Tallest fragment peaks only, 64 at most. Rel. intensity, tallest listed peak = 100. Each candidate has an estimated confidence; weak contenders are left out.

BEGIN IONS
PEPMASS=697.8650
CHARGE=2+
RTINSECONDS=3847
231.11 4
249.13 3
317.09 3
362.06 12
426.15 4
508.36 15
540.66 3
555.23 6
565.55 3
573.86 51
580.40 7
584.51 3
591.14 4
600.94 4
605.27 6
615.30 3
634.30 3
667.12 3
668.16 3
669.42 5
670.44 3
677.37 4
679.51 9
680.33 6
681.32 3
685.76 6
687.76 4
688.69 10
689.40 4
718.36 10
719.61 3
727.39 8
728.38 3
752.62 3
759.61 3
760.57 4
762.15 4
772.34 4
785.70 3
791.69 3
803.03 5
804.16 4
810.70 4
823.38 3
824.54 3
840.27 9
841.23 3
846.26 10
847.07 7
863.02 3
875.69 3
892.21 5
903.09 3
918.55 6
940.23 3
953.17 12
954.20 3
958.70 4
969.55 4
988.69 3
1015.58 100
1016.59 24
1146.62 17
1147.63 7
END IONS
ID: FTMPSLIEESIK, 90%
Precursor mass error: -0.6 ppm
Share of listed intensity explained: 56%
Cleavages seen: 5 of 11
Observed mass: 1393.715 Da
Stretches of unproven order: F1-T2, S5-L6, E8-K12
Explained peaks:
231.11: b2-H2O
249.13: b2
362.06: b3-H2O
508.36: y9^2
573.86: y10^2
605.27: y5
677.37: b6
688.69: parent-H2O^2
718.36: y6
772.34: b7-H2O
918.55: y8
1015.58: y9
1016.59: y9 M+1
1146.62: y10
1147.63: y10 M+1

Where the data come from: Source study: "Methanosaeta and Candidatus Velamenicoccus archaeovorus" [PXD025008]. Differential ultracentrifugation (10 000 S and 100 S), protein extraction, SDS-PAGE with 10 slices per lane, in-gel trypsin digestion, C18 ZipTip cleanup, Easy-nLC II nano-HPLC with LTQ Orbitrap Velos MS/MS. The sample: run type: fraction series; organism: Methanosaeta and Candidatus Velamenicoccus archaeovorus (enrichment culture); material: cells; medium: methanogenic medium with limonene as carbon source; extract: 10 000 S pellet (10kS cells); fraction: gel slice 04. The digesting enzyme was trypsin. Precursors were fragmented using CID; instrument: LTQ Orbitrap Velos. Expect fragment mass errors of up to 0.5 m/z.